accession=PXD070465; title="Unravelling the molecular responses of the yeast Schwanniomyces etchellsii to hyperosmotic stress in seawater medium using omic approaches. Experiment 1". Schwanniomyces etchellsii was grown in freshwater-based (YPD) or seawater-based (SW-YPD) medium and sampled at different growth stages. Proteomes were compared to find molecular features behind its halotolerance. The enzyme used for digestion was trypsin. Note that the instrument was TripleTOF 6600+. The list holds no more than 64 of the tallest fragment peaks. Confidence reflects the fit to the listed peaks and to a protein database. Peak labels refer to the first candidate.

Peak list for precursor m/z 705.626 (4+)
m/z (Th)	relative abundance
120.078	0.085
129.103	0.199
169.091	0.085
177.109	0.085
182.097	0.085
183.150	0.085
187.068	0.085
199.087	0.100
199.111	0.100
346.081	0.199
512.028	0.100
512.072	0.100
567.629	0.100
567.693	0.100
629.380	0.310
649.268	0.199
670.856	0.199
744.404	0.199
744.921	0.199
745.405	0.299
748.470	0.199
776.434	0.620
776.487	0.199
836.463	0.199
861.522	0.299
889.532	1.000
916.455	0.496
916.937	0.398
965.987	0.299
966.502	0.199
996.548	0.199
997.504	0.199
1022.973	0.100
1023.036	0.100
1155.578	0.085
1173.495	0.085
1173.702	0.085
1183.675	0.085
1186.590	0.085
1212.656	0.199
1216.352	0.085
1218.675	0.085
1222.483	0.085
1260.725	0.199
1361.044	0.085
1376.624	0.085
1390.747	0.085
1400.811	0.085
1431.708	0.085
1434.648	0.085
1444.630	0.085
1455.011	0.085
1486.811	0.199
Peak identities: 1173.702 -> y10, 1260.725 -> y11 +S, 1486.811 -> y13 +PE, 916.455 -> y16^2 +DDD, 965.987 -> y17^2 +V, 629.380 -> b5, 776.434 -> b6 +F, 889.532 -> b7 +I, 1218.675 -> b10 +VDD, 129.103 -> y1-H2O, 120.078 -> immonium F
Ranking:
- VYRPLFIVDDDPESETKGELKLQK (90%)
Cleavages seen: 8 of 23